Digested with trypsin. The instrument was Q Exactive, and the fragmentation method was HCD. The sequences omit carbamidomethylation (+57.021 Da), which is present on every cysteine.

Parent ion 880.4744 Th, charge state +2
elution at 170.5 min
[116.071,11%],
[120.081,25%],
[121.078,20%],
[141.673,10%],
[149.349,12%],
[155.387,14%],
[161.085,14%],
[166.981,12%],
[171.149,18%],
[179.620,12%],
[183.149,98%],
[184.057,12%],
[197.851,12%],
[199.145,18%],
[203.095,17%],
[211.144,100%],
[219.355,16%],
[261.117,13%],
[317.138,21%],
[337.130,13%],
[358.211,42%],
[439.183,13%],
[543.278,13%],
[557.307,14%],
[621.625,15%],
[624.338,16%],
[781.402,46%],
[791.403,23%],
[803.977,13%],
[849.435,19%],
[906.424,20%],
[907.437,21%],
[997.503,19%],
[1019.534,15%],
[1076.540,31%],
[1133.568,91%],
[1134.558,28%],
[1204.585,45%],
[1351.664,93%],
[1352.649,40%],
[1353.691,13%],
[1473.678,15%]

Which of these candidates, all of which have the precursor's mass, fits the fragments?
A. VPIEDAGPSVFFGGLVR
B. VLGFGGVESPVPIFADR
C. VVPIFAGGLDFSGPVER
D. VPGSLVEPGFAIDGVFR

VVPIFAGGLDFSGPVER (C). Tally of matched b and y ions: 0 for A, 0 for B, 10 for C and 0 for D.

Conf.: 99%
Fragment annotation:
  120.081 F immonium
  171.149 a2
  199.145 b2
  358.211 int(PIF)
  557.307 y5
  781.402 y15^2
  791.403 y7
  906.424 y8
  1019.534 y9
  1076.540 y10
  1133.568 y11
  1204.585 y12
  1351.664 y13